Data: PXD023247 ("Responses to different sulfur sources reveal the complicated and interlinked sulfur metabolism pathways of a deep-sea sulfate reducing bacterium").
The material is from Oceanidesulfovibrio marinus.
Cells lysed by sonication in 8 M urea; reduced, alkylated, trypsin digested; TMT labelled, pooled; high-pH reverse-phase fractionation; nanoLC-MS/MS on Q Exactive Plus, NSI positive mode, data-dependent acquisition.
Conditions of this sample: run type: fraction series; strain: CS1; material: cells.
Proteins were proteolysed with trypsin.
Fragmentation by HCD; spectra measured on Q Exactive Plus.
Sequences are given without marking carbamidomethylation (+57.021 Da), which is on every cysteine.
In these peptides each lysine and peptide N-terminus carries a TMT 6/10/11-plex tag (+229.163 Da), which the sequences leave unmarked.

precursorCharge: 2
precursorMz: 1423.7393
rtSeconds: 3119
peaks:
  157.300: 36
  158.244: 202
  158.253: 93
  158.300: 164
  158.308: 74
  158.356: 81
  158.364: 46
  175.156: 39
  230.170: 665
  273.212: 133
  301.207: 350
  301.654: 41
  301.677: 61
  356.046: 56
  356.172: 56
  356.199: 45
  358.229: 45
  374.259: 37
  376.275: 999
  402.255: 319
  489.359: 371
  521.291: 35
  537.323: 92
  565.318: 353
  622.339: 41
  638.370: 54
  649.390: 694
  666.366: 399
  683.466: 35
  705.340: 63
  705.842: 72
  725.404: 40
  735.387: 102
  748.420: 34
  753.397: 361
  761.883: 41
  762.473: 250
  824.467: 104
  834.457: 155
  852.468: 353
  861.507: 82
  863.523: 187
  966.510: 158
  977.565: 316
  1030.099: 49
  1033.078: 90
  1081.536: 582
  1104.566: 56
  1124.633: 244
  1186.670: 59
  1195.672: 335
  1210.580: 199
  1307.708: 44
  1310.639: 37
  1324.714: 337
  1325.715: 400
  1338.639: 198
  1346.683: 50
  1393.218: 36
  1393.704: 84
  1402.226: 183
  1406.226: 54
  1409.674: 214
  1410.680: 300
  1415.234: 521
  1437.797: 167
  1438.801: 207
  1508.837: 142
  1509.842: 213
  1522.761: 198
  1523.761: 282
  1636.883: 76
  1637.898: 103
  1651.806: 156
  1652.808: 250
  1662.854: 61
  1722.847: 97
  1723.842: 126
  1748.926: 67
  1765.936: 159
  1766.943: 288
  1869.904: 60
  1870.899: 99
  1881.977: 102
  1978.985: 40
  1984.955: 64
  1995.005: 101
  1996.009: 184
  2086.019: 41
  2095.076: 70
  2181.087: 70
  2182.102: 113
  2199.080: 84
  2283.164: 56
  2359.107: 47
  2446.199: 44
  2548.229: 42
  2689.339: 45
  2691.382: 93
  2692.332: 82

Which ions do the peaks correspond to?
y1 +K (376.275); y2 +L (489.359); y3 +C (649.390); y4 +L (762.473); y5 +T (863.523); y6 +N (977.565); y7 +F (1124.633); y8 +A (1195.672); y9 +E (1324.714); y10 +I (1437.797); y11 +A (1508.837); y12 +Q (1636.883); y13 +E (1765.936); y15 +ND (1995.005); y17 +SV (2181.087); b1 +A (301.207); b2 +T (402.255); b3 +Y (565.318); b4 +T (666.366); b5 +S (753.397); b6 +V (852.468); b7 +N (966.510); b8 +D (1081.536); b9 +E (1210.580); b10 +Q (1338.639); b11 +A (1409.674); b12 +I (1522.761); b13 +E (1651.806); b14 +A (1722.847); b15 +F (1869.904); b5-H2O (735.387); b6-H2O (834.457); a1 (273.212); a2 (374.259); a3 (537.323); a4 (638.370); a5 (725.404); a6 (824.467); a10 (1310.639); precursor-NH3++ (1415.234); tag ion (230.170); y9 isotope (1325.715); b11 isotope (1410.680); y10 isotope (1438.801); y11 isotope (1509.842); b12 isotope (1523.761); y12 isotope (1637.898); b13 isotope (1652.808); b14 isotope (1723.842); y13 isotope (1766.943); b15 isotope (1870.899); y15 isotope (1996.009); y17 isotope (2182.102)

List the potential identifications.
{"ATYTSVNDEQAIEAFNTLCLK": "very high"}

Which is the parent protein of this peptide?
Tryptophan synthase beta chain (trpB, A0ABX6NHZ3), residues 327 to 347.

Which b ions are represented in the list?
b1, b2, b3, b4, b5, b6, b7, b8, b9, b10, b11, b12, b13, b14 and b15.

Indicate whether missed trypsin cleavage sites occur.
Count: 0.

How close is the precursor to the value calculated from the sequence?
Using the theoretical m/z of 1423.7360, one obtains an error of +2.3 ppm.